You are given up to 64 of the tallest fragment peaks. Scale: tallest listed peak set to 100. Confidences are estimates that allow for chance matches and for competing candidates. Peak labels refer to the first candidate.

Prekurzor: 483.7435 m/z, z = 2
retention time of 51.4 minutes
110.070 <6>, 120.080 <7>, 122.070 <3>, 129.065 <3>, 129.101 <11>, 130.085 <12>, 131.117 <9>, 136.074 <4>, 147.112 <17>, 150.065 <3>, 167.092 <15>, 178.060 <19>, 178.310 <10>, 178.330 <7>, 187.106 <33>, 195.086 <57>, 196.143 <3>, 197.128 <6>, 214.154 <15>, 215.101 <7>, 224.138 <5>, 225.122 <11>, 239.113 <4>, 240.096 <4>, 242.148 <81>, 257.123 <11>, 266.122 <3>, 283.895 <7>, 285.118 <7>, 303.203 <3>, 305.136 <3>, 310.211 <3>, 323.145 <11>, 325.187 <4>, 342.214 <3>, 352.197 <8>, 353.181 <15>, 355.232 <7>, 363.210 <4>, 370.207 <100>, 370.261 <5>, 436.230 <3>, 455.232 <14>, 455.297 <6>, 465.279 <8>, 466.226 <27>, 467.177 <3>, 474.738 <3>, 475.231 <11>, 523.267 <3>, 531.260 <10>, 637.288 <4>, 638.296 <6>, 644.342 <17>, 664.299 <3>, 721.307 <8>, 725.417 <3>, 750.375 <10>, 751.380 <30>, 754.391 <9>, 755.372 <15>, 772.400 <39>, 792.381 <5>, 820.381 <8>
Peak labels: 110.070 is imm(H), 129.101 is y1-H2O, 130.085 is y1-NH3, 147.112 is y1, 167.092 is a2, 195.086 is b2, 303.203 is y3, 305.136 is b3-H2O, 323.145 is b3, 436.230 is b4, 455.232 is y7++, 474.738 is precursor-H2O++, 475.231 is precursor-NH3++, 531.260 is y4, 644.342 is y5, 721.307 is b6, 755.372 is y6-NH3, 772.400 is y6, 792.381 is a7, 820.381 is b7
Proposed peptide: GHQIC(nem)GVK (confident)
Modifications: N-ethylmaleimide on C5
Theoretical neutral mass: 965.4753 Da
Precursor mass error: -2.9 ppm
Cleavages seen: 7 of 7
Measured neutral mass: 965.472 Da

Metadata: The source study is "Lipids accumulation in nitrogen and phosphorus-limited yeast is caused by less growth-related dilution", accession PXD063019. Species in the dataset: Yarrowia lipolytica and Rhodotorula toruloides. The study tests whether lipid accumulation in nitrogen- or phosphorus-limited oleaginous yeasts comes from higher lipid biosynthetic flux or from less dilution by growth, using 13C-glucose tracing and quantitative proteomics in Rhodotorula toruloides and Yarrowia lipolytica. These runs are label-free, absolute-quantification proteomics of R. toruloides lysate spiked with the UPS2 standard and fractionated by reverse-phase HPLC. Enzyme used for proteolysis: trypsin. Fragmentation = HCD.